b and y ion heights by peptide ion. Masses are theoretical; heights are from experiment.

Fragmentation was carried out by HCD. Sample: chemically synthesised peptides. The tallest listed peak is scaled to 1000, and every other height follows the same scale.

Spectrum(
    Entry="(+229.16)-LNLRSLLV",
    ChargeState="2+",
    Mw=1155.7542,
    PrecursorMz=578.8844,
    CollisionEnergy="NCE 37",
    mzs=[118.086, 231.170, 343.254, 344.254, 363.745, 407.261, 407.761, 457.297, 463.803, 520.345, 700.472, 726.482, 814.515, 926.598, 1039.682],
    intensities=[116, 465, 279, 23, 814, 488, 151, 395, 698, 1000, 163, 47, 477, 93, 35],
    annotation=["y1", "y2", "b1", "y3", "b4^2+", "b5^2+", "y7^2+", "b2", "b6^2+", "b7^2+", "y6", "b4", "y7", "b6", "b7"]
)

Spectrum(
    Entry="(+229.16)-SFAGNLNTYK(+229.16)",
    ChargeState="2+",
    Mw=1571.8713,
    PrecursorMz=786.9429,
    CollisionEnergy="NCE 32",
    mzs=[317.202, 376.276, 434.260, 464.271, 535.308, 539.339, 592.329, 640.387, 706.372, 754.430, 819.456, 867.514, 933.499, 981.557, 1034.547, 1038.578, 1109.615, 1197.610, 1256.684],
    intensities=[710, 1000, 20, 670, 600, 550, 320, 470, 800, 680, 510, 330, 470, 190, 330, 620, 490, 240, 340],
    annotation=["b1", "y1", "y5^2+", "b2", "b3", "y2", "b4", "y3", "b5", "y4", "b6", "y5", "b7", "y6", "b8", "y7", "y8", "b9", "y9"]
)

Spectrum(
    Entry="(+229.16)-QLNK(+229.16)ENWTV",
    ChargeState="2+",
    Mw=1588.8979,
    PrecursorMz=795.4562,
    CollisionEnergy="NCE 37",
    mzs=[358.229, 471.313, 471.810, 536.332, 585.356, 593.353, 686.393, 736.917, 1005.557, 1119.600, 1185.699, 1232.684],
    intensities=[660, 250, 190, 430, 170, 1000, 560, 310, 100, 130, 150, 160],
    annotation=["b1", "b2", "b4^2+", "b5^2+", "b3", "b6^2+", "b7^2+", "b8^2+", "y6", "y7", "b6", "y8"]
)

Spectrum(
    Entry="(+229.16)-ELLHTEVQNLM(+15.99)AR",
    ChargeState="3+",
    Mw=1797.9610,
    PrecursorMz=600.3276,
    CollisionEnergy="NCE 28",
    mzs=[175.119, 246.156, 359.213, 361.724, 374.692, 393.191, 412.247, 424.226, 472.297, 476.769, 506.276, 526.303, 539.271, 585.381, 590.332, 607.801, 620.318, 647.354, 703.896, 722.440, 748.377, 777.413, 823.488, 847.445, 952.530, 976.488, 1051.599, 1077.536],
    intensities=[60, 50, 30, 740, 30, 80, 590, 40, 140, 1000, 100, 520, 70, 770, 330, 80, 300, 150, 80, 210, 400, 40, 20, 290, 20, 190, 20, 160],
    annotation=["y1", "y2", "b1", "b4^2+", "y6^2+", "y3", "b5^2+", "y7^2+", "b2", "b6^2+", "y4", "b7^2+", "y9^2+", "b3", "b8^2+", "y10^2+", "y5", "b9^2+", "b10^2+", "b4", "y6", "b11^2+", "b5", "y7", "b6", "y8", "b7", "y9"]
)

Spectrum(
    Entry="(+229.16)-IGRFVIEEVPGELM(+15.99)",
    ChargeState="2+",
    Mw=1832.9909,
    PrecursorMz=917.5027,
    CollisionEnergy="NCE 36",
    mzs=[166.053, 279.137, 343.254, 400.276, 465.201, 522.824, 556.377, 562.254, 587.345, 636.879, 661.323, 685.406, 703.445, 713.916, 778.438, 802.514, 834.980, 915.598, 1044.640, 1173.683, 1272.751, 1426.826, 1555.868],
    intensities=[420, 340, 60, 10, 20, 200, 50, 550, 1000, 500, 20, 100, 10, 170, 370, 40, 60, 40, 120, 620, 240, 20, 40],
    annotation=["y1", "y2", "b1", "b2", "y4", "b7^2+", "b3", "y5", "b8^2+", "b9^2+", "y6", "b10^2+", "b4", "b11^2+", "b12^2+", "b5", "b13^2+", "b6", "b7", "b8", "b9", "b11", "b12"]
)

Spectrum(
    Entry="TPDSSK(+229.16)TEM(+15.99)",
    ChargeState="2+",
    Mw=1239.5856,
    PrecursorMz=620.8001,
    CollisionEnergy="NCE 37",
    mzs=[166.053, 199.108, 295.096, 314.135, 396.144, 401.167, 423.232, 473.756, 538.277, 570.276, 753.401, 840.433, 845.457, 927.465, 946.504, 1042.492, 1075.547],
    intensities=[1000, 367, 114, 443, 165, 76, 266, 279, 823, 607, 279, 354, 722, 557, 152, 633, 279],
    annotation=["y1", "b2", "y2", "b3", "y3", "b4", "b6^2+", "b7^2+", "b8^2+", "y8^2+", "y4", "y5", "b6", "y6", "b7", "y7", "b8"]
)